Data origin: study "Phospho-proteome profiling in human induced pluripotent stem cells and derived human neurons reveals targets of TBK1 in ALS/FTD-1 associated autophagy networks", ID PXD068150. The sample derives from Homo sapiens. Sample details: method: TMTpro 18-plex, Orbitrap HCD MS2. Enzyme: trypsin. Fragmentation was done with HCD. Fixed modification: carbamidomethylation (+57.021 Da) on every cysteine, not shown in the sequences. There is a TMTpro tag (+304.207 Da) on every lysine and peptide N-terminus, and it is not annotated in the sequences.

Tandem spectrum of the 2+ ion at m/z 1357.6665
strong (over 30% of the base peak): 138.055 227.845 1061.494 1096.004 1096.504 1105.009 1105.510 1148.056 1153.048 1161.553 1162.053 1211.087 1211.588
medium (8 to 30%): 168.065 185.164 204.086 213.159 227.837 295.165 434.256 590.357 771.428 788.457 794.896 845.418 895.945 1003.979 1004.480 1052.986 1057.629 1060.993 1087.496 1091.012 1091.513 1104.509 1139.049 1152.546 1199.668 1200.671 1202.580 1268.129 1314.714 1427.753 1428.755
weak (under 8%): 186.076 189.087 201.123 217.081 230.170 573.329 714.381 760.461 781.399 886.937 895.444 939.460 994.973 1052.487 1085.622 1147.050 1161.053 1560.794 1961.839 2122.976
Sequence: ERPTPSLNNNCTTSEDSLVLY
Estimated probability: 0.99
Modified residues: only the fixed ones
Calculated monoisotopic mass: 2713.3190 Da
Precursor mass error: -0.2 ppm
Share of listed intensity explained: 28%
Bond coverage: 11 of 20
Protein: Bifunctional glutamate/proline--tRNA ligase (EPRS1, P07814)
Position in protein: 734-754
Organism: Homo sapiens
Neutral mass: 2713.318 Da
Peptide ends: one end was not made by the enzyme
Stretches of unproven order: P3-T4, P5-L7, C11-T13, S14-D16, L20-Y21
Fragment matches: b_17-NH3++ iso1 at 1096.504, b_18-NH3++ iso1 at 1153.048, b_17-NH3++ at 1096.004, b_18-NH3++ at 1152.546, b_1 at 434.256, b_16++ at 1060.993, b_17++ at 1104.509, b_2 at 590.357, b_13++ iso1 at 895.945, b_4 at 788.457, y_2 at 295.165, b_10 iso1 at 1428.755, a_7 at 1057.629, b_4-NH3 at 771.428, b_8 iso1 at 1200.671, b_10 at 1427.753, b_8 at 1199.668, b_2-NH3 at 573.329, b_10++ at 714.381, b_13++ at 895.444, a_4 at 760.461, b_15-NH3++ at 994.973, b_13-NH3++ at 886.937, b_7 at 1085.622, b_18++ at 1161.053, b_16-NH3++ at 1052.487